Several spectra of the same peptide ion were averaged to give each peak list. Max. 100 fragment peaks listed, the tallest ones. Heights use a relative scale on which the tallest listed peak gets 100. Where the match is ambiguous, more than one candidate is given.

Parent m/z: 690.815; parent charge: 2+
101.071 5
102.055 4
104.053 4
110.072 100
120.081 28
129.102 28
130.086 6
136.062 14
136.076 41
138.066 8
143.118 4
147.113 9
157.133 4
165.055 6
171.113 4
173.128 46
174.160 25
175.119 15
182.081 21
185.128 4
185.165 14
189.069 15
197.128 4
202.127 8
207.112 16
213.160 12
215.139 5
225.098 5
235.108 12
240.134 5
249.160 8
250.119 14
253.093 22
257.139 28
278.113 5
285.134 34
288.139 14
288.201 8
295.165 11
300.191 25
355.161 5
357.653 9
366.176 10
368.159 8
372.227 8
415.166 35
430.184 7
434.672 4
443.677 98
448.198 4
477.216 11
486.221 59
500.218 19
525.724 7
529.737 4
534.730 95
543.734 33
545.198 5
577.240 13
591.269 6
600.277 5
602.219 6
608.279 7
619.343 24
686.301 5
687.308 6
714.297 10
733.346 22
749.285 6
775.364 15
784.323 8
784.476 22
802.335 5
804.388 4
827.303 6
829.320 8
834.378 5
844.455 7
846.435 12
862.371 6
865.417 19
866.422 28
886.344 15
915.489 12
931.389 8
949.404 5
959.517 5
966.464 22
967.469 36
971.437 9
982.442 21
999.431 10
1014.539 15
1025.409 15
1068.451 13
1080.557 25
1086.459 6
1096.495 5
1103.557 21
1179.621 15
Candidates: {"HFYEHDGISLY": 0.99}
Molecular formula: C65H85N15O19 | Cleavages seen: 9 of 10 | Species: Escherichia coli | Residues the ladder does not order: H1-F2
Explained peaks: [(102.055, "immonium E"), (110.072, "immonium H"), (120.081, "immonium F"), (136.076, "immonium Y"), (143.118, "internal GI-CO"), (171.113, "internal GI"), (182.081, "y1"), (225.098, "internal HD-CO"), (253.093, "internal HD"), (257.139, "a2"), (285.134, "b2"), (295.165, "y2"), (357.653, "b5 2+"), (415.166, "b6 2+"), (430.184, "b3-H2O"), (434.672, "b7-H2O 2+"), (443.677, "b7 2+"), (448.198, "b3"), (500.218, "b8 2+"), (534.730, "b9-H2O 2+"), (543.734, "b9 2+"), (545.198, "internal YEHD"), (577.240, "b4"), (591.269, "b10-H2O 2+"), (600.277, "b10 2+"), (686.301, "a5"), (714.297, "b5"), (804.388, "y7"), (829.320, "b6"), (886.344, "b7"), (971.437, "a8"), (999.431, "b8"), (1068.451, "b9-H2O"), (1086.459, "b9"), (1096.495, "y9")]

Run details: The sample material stems from Escherichia coli. Fragmentation mode: HCD.